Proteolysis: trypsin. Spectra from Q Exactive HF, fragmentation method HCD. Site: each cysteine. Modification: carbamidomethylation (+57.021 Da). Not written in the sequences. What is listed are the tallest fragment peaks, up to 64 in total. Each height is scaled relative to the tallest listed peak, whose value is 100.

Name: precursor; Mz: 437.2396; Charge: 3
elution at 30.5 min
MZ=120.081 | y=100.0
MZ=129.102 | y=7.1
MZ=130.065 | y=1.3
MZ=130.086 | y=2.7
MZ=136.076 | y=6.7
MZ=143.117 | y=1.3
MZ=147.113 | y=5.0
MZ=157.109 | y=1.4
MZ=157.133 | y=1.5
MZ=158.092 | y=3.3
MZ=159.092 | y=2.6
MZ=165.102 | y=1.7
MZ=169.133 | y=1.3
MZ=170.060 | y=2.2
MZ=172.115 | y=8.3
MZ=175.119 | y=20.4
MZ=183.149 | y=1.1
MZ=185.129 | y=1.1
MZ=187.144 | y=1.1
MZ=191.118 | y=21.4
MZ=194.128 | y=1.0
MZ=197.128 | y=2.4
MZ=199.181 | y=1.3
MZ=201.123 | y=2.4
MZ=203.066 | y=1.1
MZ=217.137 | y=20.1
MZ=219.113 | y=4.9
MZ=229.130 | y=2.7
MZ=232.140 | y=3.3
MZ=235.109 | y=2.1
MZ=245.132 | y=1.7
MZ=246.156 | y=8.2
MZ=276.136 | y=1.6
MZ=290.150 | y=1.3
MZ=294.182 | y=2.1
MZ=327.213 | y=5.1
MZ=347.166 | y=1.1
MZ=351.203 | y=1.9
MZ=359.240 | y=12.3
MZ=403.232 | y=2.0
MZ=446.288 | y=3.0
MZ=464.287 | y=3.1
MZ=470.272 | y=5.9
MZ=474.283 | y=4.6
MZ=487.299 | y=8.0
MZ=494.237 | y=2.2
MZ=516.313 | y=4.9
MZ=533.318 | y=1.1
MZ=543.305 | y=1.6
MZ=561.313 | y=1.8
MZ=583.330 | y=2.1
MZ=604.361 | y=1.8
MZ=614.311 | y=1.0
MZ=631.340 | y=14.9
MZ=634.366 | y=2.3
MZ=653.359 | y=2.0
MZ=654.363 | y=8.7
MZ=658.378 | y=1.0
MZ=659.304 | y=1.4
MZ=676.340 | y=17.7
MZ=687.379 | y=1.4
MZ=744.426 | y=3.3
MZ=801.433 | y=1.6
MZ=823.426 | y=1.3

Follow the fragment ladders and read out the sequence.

A neutral mass of 1308.697 Da follows from the precursor at m/z 437.2396 with charge 3+.

The y ladder begins at 19.018 (water plus a proton) and is read from the C-terminus:
y1 175.119: +156.101 = R
y2 246.156: +71.037 = A
y3 359.240: +113.084 = L/I
y4 487.299: +128.059 = Q
y5 634.366: +147.067 = F
What is left from the last y ion to MH+: 675.34 = an unresolved gap

The b series is read from the N-terminus and starts from a proton (1.007):
b 327.213: +326.206 = an unresolved gap
b 474.283: +147.070 = F
b 561.313: +87.030 = S
b 676.340: +115.027 = D

That gives <326.206>FSDFQLAR; these steps do not settle the rest. Leu and Ile weigh the same, so both are written L.

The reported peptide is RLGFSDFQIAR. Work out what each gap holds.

326.206: RLG, 326.207 by calculation
Peptide mass: 1308.694 Da (calculated).

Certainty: confident
Marked peaks: F immonium at 120.081; y1 at 175.119; b6 at 676.340; y3 at 359.240; y2 at 246.156; y4 at 487.299; y4-NH3 at 470.272; b3 at 327.213; b4 at 474.283; y1-NH3 at 158.092; a4 at 446.288; y2-NH3 at 229.130; y5 at 634.366; internal FS at 235.109; b5 at 561.313; b5-H2O at 543.305; internal FQ at 276.136; internal IA-CO at 157.133; y1-H2O at 157.109; internal IA at 185.129; a5 at 533.318; internal SD at 203.066